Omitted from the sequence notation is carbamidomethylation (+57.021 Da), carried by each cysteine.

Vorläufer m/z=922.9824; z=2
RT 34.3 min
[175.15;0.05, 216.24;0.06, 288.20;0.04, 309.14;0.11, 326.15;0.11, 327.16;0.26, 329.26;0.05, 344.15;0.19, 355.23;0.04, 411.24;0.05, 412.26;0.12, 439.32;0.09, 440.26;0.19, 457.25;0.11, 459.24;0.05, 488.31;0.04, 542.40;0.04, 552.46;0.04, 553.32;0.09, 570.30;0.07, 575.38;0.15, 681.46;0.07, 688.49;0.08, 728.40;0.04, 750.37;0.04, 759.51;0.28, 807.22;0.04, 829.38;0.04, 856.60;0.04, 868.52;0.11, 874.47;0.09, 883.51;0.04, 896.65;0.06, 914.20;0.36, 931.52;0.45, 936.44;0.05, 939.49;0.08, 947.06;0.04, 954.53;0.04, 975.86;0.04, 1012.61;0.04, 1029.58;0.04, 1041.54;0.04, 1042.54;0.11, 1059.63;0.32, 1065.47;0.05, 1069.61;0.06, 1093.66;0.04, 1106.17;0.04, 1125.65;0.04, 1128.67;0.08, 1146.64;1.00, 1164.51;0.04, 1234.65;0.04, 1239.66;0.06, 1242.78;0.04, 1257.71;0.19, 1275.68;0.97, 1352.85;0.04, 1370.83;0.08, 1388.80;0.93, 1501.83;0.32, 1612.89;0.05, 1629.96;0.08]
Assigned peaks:
y1+ 175.15
b2+ 216.24
y2+ 288.20
b3-H2O+ 326.15
b3-NH3+ 327.16
b3+ 344.15
b4-H2O+ 439.32
b4-NH3+ 440.26
b4+ 457.25
y4+ 488.31
a5+ 542.40
b5-H2O+ 552.46
b5-NH3+ 553.32
b5+ 570.30
y5+ 575.38
b6-H2O+ 681.46
y6+ 688.49
y7+ 759.51
y8-H2O+ 856.60
y8+ 874.47
prec-H2O++ 914.20
y9+ 931.52
b9-NH3+ 954.53
y10-H2O+ 1041.54
y10-NH3+ 1042.54
y10+ 1059.63
b10-NH3+ 1069.61
y11-H2O+ 1128.67
y11+ 1146.64
y12-H2O+ 1257.71
y12+ 1275.68
y13-H2O+ 1370.83
y13+ 1388.80
y14+ 1501.83
y15-NH3+ 1612.89
y15+ 1629.96
Best candidate: QSQILESQGDAISTVLR - 90%
PTMs: none; Mass error: -7.4 ppm; Matched intensity: 83%; Cleavages seen: 14 of 16; Order not shown by the fragments: Q1-S2, T14-V15

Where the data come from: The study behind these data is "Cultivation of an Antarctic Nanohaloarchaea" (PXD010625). Sample conditions: run type: fraction series; organism: Candidatus Nanohaloarchaeum antarcticus with Halorubrum lacusprofundi (enrichment co-culture); material: cells (whole cell protein extract); extract: SDS-PAGE gel slice, in-gel trypsin digest; fraction: gel slice below 52 kDa. Peptides were generated by digestion with trypsin. Acquired on Orbitrap Fusion Lumos. Fragment masses are of low resolution, good to about 0.5 m/z.